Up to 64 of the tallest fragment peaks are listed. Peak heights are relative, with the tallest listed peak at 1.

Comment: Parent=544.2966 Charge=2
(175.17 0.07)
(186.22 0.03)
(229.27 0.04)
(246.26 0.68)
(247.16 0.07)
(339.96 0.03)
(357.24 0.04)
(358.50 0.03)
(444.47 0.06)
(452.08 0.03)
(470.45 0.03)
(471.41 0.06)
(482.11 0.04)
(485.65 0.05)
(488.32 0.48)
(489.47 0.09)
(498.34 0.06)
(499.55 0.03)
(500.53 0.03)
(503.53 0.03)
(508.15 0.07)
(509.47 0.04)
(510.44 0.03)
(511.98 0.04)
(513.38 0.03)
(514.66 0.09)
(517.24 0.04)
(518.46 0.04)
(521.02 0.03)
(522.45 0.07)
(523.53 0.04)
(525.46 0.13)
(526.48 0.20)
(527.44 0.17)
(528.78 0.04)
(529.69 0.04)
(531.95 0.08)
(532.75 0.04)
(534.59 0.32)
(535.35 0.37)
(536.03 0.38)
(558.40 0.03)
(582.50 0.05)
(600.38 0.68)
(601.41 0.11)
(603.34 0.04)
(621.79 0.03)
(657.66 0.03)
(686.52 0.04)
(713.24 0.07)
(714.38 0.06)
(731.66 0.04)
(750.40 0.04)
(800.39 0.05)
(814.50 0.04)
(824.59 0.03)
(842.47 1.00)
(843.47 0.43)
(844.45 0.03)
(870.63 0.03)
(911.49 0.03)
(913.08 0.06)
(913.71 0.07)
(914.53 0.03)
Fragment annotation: y1 (175.17); y2-NH3 (229.27); y2 (246.26); y4 (488.32); y4 iso1 (489.47); prec-H2O^2+ (535.35); b5 (600.38); b5 iso1 (601.41); y5 (603.34); a7 (814.50); b7 (842.47); b7 iso1 (843.47)
Rank 1: ISRQDLEAR
Assignment confidence: 0.99
Lower-ranked matches: none found
Matched intensity: 55%
Backbone bonds with an ion: 4 of 8
Observed mass: 1086.579 Da
Order not fixed by the main ion series: I1-Q4, L6-E7

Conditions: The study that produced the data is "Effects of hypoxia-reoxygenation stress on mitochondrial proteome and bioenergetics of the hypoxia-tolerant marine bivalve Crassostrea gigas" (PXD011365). This sample is of Magallana gigas origin. Sample conditions: material: gill mitochondria. Digested with trypsin. Fragmented by CID. Expect fragment mass errors of up to 0.5 m/z.